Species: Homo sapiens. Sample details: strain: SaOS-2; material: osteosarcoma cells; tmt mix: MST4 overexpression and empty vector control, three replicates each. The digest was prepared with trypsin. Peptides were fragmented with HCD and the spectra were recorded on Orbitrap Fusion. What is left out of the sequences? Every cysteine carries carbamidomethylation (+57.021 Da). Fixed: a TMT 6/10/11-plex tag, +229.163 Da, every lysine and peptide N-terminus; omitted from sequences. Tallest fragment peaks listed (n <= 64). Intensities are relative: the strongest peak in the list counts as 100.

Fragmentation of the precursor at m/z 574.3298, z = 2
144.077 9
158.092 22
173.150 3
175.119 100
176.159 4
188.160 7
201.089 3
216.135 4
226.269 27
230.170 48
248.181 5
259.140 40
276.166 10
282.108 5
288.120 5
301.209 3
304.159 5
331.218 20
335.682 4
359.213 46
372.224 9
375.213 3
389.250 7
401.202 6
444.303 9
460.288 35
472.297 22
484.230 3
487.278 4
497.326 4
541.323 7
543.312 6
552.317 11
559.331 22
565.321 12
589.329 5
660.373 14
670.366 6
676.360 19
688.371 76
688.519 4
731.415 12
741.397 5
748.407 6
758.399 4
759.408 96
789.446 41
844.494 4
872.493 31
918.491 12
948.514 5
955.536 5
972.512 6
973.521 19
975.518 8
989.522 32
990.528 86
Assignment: ELSEALTR (near certain, 99%)
Mods: only the fixed ones; Precursor error: +0.3 ppm; Bonds covered: 7 of 7; Protein: Glycine--tRNA ligase (GARS1, P41250); Location: 633-640; Taxon: Homo sapiens; Measured neutral mass: 1146.645 Da; Order not shown by the fragments: none
Peak identities:
144.077 9 ?
158.092 22 y1-NH3
173.150 3 ?
175.119 100 y1
176.159 4 ?
188.160 7 ?
201.089 3 EA internal
216.135 4 ?
226.269 27 ?
230.170 48 cleaved tag
248.181 5 ?
259.140 40 y2-NH3
276.166 10 y2
282.108 5 ?
288.120 5 SEA internal
301.209 3 ?
304.159 5 ?
331.218 20 a1
335.682 4 ?
359.213 46 b1
372.224 9 y3-NH3
375.213 3 ?
389.250 7 y3
401.202 6 LSEA internal
444.303 9 a2
460.288 35 y4
472.297 22 b2
484.230 3 ?
487.278 4 ?
497.326 4 ?
541.323 7 b3-H2O
543.312 6 ?
552.317 11 ?
559.331 22 b3
565.321 12 precursor-H2O 2+
589.329 5 y5
660.373 14 a4
670.366 6 b4-H2O
676.360 19 y6
688.371 76 b4
688.519 4 ?
731.415 12 a5
741.397 5 b5-H2O
748.407 6 ?
758.399 4 ?
759.408 96 b5
789.446 41 y7
844.494 4 a6
872.493 31 b6
918.491 12 ?
948.514 5 ?
955.536 5 b7-H2O
972.512 6 ?
973.521 19 ?
975.518 8 ?
989.522 32 ?
990.528 86 ?